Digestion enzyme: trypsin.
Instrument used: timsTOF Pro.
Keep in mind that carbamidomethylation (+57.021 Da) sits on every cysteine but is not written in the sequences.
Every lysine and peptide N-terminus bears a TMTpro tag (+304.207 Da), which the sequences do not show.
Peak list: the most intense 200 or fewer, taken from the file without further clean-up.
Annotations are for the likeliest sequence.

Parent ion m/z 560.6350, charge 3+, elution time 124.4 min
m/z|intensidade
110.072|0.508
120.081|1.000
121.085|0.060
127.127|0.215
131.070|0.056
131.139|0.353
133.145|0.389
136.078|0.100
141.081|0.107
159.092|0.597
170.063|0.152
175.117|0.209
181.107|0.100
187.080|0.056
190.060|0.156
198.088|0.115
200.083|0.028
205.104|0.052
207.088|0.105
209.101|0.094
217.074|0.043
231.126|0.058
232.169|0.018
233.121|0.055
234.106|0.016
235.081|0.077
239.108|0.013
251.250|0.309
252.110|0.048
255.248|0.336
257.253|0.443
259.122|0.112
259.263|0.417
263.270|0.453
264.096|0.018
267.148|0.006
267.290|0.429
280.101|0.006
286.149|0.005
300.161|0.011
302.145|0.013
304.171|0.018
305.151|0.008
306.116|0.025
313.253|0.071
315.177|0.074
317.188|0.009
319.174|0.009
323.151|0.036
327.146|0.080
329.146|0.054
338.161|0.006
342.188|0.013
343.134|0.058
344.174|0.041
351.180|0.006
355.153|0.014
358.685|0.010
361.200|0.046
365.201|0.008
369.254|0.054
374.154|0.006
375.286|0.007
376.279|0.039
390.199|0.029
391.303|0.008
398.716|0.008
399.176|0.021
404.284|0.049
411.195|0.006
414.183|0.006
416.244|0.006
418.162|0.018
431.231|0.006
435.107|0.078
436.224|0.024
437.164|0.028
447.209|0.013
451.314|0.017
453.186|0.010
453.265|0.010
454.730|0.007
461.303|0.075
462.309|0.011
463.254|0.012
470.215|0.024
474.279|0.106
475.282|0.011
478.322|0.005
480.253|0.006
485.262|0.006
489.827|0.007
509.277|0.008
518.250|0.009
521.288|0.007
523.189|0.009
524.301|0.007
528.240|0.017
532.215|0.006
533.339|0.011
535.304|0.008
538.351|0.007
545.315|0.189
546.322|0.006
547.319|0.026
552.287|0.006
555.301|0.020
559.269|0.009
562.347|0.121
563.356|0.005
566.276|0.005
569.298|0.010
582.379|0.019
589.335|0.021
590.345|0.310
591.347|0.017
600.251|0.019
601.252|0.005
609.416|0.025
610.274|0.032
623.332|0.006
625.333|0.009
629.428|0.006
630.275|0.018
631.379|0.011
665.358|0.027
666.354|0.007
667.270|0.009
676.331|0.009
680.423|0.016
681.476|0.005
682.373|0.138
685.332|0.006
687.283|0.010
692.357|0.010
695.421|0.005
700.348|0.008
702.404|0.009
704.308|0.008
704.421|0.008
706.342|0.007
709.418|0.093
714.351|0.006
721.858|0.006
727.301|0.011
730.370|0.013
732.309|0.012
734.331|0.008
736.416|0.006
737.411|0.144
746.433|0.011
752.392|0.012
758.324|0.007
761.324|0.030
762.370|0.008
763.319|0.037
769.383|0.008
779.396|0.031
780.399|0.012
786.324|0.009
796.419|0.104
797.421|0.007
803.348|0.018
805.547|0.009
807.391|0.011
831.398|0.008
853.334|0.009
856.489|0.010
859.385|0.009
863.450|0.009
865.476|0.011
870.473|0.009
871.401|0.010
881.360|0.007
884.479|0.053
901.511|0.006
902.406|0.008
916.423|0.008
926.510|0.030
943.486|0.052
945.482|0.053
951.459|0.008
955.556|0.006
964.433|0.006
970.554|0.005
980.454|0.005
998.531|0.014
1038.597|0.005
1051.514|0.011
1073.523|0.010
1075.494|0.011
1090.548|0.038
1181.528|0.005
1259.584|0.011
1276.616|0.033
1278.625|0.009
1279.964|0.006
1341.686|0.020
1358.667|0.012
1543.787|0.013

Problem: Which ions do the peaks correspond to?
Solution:
175.117	y(1) +R
361.200	y(2) +W
474.279	y(3) +I
545.315	y(4) +A
682.373	y(5) +H
796.419	y(6) +N
398.716	y(6)²⁺
943.486	y(7) +F
1090.548	y(8) +F
1276.616	y(10) +GE
404.284	b(1) +V
461.303	b(2) +G
590.345	b(3) +E
737.411	b(4) +F
884.479	b(5) +F
998.531	b(6) +N
344.174	y(2)-NH3
665.358	y(5)-NH3
779.396	y(6)-NH3
390.199	y(6)-NH3²⁺
1073.523	y(8)-NH3
1259.584	y(10)-NH3
562.347	a(3)
709.418	a(4)
856.489	a(5)
181.107	int HA-CO
209.101	int HA
252.110	int NH
399.176	int FNH
470.215	int FNHA
110.072	imm. H
120.081	imm. F
159.092	imm. W
127.127	reporter
131.139	reporter
133.145	reporter
121.085	imm. F isotope
462.309	b(2) isotope
475.282	y(3) isotope
546.322	y(4) isotope
591.347	b(3) isotope
780.399	y(6)-NH3 isotope
797.421	y(6) isotope

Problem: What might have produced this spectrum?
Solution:
- VGEFFNHAIWR, probability 99%

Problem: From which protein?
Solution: LIM domain-containing protein 1 (H671_4g13220, A0A061I149), residues 722 to 732; number of other genes with the same peptide: 2.

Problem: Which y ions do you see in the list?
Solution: y1, y2, y3, y4, y5, y6, y7, y8 and y10.